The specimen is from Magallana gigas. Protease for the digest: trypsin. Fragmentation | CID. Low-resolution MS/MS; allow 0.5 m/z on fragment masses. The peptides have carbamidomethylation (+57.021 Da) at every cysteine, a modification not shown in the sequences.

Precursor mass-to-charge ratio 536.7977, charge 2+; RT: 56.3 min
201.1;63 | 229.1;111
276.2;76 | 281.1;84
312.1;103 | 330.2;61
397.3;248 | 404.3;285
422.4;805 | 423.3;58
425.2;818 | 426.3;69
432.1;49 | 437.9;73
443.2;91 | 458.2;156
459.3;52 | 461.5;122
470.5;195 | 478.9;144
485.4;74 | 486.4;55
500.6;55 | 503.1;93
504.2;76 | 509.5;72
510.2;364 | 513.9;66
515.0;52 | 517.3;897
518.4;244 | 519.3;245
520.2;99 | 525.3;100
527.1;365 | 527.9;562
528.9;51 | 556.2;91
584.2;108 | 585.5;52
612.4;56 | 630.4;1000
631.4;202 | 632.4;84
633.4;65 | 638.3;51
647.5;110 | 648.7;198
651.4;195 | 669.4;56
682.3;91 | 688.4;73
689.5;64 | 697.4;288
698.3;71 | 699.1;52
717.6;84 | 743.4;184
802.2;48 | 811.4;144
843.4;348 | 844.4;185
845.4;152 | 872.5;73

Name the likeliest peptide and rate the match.
#1 EAEIILQEK [secure]

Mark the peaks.
276.2 y2 +EK
404.3 y3 +Q
517.3 y4 +L
630.4 y5 +I
743.4 y6 +I
872.5 y7 +E
201.1 b2 +EA
330.2 b3 +E
443.2 b4 +I
556.2 b5 +I
669.4 b6 +L
612.4 y5-H2O
312.1 b3-H2O
425.2 b4-H2O
651.4 b6-H2O
527.9 p-H2O²⁺
426.3 b4-H2O 13C
518.4 y4 13C
631.4 y5 13C

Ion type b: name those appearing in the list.
b2, b3, b4, b5 and b6.

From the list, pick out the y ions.
y2, y3, y4, y5, y6 and y7.

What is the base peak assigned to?
The annotation at m/z 630.4 is y5, which stands for the last 5 residues (ILQEK), charge 1+.

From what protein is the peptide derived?
ubiquitinyl hydrolase 1 (A0A8W8JHW4), residues 464 to 472; it is shared, with other genes numbering 3.